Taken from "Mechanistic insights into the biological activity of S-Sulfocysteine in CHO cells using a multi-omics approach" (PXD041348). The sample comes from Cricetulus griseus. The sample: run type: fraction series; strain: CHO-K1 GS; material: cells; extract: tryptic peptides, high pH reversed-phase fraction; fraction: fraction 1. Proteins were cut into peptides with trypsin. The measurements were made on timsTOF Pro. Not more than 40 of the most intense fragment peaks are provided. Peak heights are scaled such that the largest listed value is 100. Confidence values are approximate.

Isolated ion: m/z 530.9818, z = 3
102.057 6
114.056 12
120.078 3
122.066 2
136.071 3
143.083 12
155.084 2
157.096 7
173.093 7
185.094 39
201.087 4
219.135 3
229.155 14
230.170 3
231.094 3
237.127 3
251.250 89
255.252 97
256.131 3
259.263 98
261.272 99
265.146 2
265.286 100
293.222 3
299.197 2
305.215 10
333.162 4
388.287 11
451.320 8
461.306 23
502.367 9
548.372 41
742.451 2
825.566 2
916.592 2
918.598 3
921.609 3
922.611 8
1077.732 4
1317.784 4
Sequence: [Acetyl]-AAAEEPK[TMTpro]PK[TMTpro]
Reliability: confident
Modified residues: acetylation on the N-terminus, a TMTpro tag on K7 and a TMTpro tag on K9
Molecular formula: C59[13C]14H121N13[15N]4O21
Calculated mass: 1589.9274 Da
Error: -2.4 ppm
Order not shown by the fragments: P6-K7
Marked peaks:
Imm-E	102.057
b1	114.056
a2	157.096
b2	185.094
b3	256.131
whole tag	305.215
y1	451.320
y2	548.372
y4	1077.732
y6-H2O	1317.784